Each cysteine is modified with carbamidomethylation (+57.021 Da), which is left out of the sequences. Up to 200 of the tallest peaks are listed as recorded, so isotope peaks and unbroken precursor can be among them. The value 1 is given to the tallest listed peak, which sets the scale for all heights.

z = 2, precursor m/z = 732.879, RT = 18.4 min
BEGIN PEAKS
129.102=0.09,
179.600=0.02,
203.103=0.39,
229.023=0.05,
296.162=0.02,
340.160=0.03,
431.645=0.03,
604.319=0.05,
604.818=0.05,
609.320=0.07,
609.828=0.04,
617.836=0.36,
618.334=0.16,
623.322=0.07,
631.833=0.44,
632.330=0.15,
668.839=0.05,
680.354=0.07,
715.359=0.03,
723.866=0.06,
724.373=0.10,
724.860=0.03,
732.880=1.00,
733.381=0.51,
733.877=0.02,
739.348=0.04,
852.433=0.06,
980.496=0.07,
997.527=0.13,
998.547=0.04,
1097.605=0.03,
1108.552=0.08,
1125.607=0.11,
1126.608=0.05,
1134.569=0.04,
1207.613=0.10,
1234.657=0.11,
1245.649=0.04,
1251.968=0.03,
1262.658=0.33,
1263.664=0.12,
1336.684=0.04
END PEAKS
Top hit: KEVQQIRDQHPS - 0.99
Theoretical neutral mass: 1463.7481 Da | Share of listed intensity explained: 81% | Cleavages seen: 10 of 11 | Protein match: Microtubule-associated protein 1 light chain 3 alpha (MAP1LC3A, Q9H492) | Residues: 18-29 | Taxon: Homo sapiens | Measured neutral mass: 1463.743 Da
Ions assigned: 732.880: p^2, 733.381: p^2 13C, 631.833: b10^2, 203.103: y2, 1262.658: b10, 632.330: b10^2 13C, 997.527: b8, 1263.664: b10 13C, 1234.657: a10, 1125.607: b9, 724.373: p-NH3^2, 1207.613: y10, 1108.552: y9, 980.496: y8, 623.322: b10-NH3^2, 680.354: b11^2, 852.433: y7, 723.866: p-H2O^2, 1126.608: b9 13C, 604.319: y10^2, 668.839: y11^2, 604.818: y10^2 13C, 1245.649: b10-NH3, 739.348: y6, 1336.684: y11, 1097.605: a9, 340.160: y3, 733.877: p^2 13C2

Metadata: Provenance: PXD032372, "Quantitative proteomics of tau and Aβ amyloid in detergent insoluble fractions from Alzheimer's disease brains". The biological source of the sample is Homo sapiens. Recorded for this sample: material: frontal cortex; clinical group: Alzheimer's disease. Proteolytic enzyme: Lys-N. Fragment spectra were generated by HCD and measured on Orbitrap Eclipse.